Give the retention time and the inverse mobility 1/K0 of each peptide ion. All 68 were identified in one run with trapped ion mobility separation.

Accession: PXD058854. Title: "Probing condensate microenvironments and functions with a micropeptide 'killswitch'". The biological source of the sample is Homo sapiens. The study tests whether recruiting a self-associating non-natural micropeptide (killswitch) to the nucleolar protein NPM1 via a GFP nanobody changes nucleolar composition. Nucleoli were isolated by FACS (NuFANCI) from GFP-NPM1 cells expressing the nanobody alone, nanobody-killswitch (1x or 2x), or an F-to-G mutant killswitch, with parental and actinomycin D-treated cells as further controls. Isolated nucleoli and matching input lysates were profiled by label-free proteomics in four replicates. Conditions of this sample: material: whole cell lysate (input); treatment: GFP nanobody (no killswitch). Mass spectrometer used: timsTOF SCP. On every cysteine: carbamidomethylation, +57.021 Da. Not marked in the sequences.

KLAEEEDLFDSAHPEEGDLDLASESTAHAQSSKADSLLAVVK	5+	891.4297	43.8	1.085
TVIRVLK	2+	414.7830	20.1	0.788
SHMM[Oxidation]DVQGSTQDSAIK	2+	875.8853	20.0	1.078
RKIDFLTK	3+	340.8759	19.8	0.680
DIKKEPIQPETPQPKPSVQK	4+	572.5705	18.7	0.960
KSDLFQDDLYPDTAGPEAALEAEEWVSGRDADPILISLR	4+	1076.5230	61.1	1.044
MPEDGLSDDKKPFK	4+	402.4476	20.1	0.710
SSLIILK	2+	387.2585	34.0	0.740
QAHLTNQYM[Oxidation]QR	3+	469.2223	16.1	0.743
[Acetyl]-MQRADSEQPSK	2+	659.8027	13.1	0.953
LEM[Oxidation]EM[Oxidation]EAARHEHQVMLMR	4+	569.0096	30.7	0.881
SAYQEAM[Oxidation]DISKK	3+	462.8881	22.1	0.751
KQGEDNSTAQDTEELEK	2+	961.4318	14.0	1.100
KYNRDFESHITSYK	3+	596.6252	18.1	0.836
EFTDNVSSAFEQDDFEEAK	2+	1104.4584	40.2	1.227
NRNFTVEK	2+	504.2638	12.8	0.835
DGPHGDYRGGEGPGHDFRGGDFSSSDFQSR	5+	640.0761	24.7	0.926
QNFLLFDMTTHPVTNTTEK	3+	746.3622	46.6	0.883
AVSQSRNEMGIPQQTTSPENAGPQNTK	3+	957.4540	21.9	0.994
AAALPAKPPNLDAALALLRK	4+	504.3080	48.6	0.850
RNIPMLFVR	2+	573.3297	37.1	0.899
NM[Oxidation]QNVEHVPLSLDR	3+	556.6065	32.1	0.841
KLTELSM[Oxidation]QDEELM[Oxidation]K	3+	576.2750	33.6	0.814
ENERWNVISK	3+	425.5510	22.3	0.684
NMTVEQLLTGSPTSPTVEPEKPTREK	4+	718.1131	39.6	0.898
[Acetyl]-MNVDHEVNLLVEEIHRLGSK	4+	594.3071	60.3	0.796
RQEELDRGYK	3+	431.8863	11.5	0.735
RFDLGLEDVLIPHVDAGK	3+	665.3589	50.6	0.937
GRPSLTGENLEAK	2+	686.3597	18.9	0.994
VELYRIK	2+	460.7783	22.5	0.820
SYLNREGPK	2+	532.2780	12.9	0.863
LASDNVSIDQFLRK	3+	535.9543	39.1	0.818
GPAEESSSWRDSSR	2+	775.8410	13.8	1.046
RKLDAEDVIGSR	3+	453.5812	20.8	0.763
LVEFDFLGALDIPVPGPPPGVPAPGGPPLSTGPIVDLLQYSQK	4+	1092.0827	64.3	1.091
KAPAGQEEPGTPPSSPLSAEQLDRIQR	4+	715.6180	31.2	0.985
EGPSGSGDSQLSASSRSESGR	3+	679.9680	12.7	0.930
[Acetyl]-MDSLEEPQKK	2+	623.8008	23.6	0.951
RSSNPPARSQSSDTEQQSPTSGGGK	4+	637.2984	10.9	0.897
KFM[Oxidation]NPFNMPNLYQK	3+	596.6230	41.4	0.833
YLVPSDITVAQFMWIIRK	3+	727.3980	61.7	0.976
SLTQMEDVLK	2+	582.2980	37.1	0.901
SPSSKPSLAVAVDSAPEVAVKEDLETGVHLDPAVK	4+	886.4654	45.3	1.120
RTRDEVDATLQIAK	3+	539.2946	23.5	0.826
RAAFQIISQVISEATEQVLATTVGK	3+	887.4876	64.4	1.090
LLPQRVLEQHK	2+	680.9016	21.2	1.010
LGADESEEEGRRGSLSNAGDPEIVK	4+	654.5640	23.2	0.924
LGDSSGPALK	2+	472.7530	16.9	0.794
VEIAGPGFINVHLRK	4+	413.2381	36.8	0.708
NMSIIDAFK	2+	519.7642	42.6	0.836
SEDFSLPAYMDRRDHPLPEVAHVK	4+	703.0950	36.6	0.957
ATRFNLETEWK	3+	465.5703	32.0	0.753
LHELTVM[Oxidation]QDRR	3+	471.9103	19.5	0.755
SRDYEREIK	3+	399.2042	11.7	0.705
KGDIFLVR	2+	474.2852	28.5	0.833
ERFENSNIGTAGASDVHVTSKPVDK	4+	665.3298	21.9	0.932
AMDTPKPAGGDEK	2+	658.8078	12.3	0.944
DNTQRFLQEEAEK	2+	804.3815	23.2	1.053
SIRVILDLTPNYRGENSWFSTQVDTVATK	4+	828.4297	50.3	1.040
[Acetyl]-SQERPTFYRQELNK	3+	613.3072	23.3	0.850
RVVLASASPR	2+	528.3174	15.5	0.902
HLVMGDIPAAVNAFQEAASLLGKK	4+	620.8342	61.0	0.902
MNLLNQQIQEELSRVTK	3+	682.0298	47.6	0.913
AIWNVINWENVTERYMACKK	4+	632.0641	51.2	0.839
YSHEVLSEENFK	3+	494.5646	23.5	0.831
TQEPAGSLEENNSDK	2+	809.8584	14.7	1.010
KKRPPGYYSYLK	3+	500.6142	16.8	0.876
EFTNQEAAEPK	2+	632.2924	15.0	0.933